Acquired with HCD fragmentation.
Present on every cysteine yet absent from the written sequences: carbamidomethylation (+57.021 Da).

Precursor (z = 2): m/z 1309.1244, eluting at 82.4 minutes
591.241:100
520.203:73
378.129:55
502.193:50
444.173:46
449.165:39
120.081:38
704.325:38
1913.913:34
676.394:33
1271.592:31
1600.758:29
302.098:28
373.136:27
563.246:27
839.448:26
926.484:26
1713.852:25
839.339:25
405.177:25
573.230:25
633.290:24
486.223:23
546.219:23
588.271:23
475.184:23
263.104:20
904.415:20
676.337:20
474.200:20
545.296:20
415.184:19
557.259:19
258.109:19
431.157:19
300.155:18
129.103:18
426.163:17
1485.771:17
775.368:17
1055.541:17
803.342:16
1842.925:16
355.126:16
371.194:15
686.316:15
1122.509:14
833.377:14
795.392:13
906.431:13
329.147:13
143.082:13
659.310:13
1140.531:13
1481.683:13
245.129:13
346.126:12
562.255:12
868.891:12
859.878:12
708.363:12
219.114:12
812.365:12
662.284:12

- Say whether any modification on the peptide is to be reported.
  Nope.

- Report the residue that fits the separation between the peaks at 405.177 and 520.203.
  Delta = 115.026; match: aspartate (D) (residue mass 115.027).

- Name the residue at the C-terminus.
  That is leucine or isoleucine (L/I).

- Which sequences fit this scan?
  AAFDDAIAELDTLSEESYKDSTLI
Certainty: 0.99

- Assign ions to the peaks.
  120.081 = imm. F | 143.082 = b2+ | 219.114 = internal AF | 263.104 = internal FD | 300.155 = internal DAI | 302.098 = internal DDA | 346.126 = internal SEE | 371.194 = internal DAIA | 378.129 = internal FDD | 405.177 = b4+ | 415.184 = internal DDAI | 449.165 = internal AFDD | 502.193 = b5-H2O+ | 520.203 = b5+ | 563.246 = a6+ | 573.230 = b6-H2O+ | 591.241 = b6+ | 676.394 = y6+ | 686.316 = b7-H2O+ | 704.325 = b7+ | 775.368 = b8+ | 839.448 = y7+ | 904.415 = b9+ | 926.484 = y8+ | 1055.541 = y9+ | 1271.592 = y11+ | 1600.758 = y14+ | 1713.852 = y15+ | 1913.913 = y17+